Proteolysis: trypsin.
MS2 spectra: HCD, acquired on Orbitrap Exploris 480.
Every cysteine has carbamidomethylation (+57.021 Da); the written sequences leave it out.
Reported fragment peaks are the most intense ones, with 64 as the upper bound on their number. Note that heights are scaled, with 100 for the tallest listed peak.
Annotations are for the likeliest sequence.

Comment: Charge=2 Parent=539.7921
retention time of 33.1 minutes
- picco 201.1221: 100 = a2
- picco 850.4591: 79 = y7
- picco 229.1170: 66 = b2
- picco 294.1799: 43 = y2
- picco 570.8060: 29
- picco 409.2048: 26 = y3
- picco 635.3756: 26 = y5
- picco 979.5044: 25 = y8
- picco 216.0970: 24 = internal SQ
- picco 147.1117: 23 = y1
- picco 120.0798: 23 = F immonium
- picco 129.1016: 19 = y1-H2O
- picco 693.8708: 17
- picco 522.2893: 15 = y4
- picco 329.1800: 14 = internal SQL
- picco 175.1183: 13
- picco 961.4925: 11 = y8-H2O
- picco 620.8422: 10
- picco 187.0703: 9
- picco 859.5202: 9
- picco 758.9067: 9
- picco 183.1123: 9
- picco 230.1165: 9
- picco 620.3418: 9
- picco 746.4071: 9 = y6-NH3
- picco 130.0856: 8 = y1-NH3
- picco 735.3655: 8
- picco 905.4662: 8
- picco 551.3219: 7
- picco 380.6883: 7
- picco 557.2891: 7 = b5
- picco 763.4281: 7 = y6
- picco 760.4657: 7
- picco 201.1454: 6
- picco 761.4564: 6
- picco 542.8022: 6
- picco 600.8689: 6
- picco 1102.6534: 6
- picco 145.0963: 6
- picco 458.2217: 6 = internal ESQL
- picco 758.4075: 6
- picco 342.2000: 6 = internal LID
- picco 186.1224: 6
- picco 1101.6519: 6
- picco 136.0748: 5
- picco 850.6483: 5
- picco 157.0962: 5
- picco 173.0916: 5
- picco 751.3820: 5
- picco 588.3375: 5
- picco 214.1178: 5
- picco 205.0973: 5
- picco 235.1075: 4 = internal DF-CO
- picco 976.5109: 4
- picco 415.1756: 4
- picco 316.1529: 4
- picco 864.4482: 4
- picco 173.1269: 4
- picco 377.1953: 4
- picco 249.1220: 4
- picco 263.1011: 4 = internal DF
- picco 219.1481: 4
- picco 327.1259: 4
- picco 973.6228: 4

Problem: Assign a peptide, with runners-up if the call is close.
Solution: VESQLIDFK
Conf.: firm

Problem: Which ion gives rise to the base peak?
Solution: The annotation at m/z 201.1221 is a2, which stands for the first 2 residues (VE), charge 1+, minus CO.